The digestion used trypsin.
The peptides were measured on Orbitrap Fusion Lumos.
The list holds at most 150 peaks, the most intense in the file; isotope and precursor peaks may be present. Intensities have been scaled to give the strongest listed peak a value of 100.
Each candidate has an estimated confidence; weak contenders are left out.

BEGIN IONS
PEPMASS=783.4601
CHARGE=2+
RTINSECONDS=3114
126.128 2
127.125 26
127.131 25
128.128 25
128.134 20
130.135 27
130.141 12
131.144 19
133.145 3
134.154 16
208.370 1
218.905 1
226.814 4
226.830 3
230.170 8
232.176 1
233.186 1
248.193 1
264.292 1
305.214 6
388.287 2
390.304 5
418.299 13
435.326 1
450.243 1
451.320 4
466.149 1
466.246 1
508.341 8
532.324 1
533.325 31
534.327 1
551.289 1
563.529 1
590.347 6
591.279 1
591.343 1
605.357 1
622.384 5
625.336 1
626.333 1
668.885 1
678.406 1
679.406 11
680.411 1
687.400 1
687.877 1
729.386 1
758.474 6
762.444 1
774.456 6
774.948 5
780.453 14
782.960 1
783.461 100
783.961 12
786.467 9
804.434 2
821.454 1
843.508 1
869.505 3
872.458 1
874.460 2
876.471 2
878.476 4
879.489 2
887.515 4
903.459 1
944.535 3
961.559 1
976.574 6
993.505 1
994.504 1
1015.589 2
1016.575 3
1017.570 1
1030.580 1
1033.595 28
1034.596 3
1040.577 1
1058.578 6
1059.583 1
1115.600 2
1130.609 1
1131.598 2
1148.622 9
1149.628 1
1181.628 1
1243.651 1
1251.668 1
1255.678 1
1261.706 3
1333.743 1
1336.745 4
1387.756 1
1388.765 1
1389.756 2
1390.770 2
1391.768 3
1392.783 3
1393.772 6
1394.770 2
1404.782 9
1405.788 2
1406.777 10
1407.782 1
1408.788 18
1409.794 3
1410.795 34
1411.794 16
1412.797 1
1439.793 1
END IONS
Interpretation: [+304.2071]-LDGPVTGNGK[+304.2071], high
Calculated monoisotopic mass: 1564.9070 Da; Intensity explained: 74%; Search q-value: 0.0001; Observed mass: 1564.906 Da; Residues whose order the peaks leave open: none
Assignments: 783.461 parent++, 533.325 b2+, 1033.595 y8+, 130.135 reporter ion, 127.125 reporter ion, 127.131 reporter ion, 128.128 reporter ion, 128.134 reporter ion, 131.144 reporter ion, 134.154 reporter ion, 780.453 y5+, 418.299 b1+, 783.961 parent++ iso1, 130.141 reporter ion, 679.406 y4+, 1148.622 y9+, 786.467 b5+, 508.341 y2+, 758.474 a5+, 774.456 parent-H2O++, 590.347 b3+, 976.574 y7+, 1058.578 b8+, 305.214 intact tag, 774.948 parent-NH3++, 390.304 a1+, 622.384 y3+, 451.320 y1+, 887.515 b6+, 1034.596 y8+ iso1, 869.505 b6-H2O+, 133.145 reporter ion, 1016.575 y8-NH3+, 944.535 b7+, 1015.589 y8-H2O+, 1115.600 b9+, 126.128 reporter ion, 1131.598 y9-NH3+, 1149.628 y9+ iso1, 534.327 b2+ iso1, 687.400 b4+, 762.444 y5-H2O+, 1059.583 b8+ iso1, 605.357 y3-NH3+, 1030.580 a8+, 1130.609 y9-H2O+, 1017.570 y8-NH3+ iso1, 1040.577 b8-H2O+, 680.411 y4+ iso1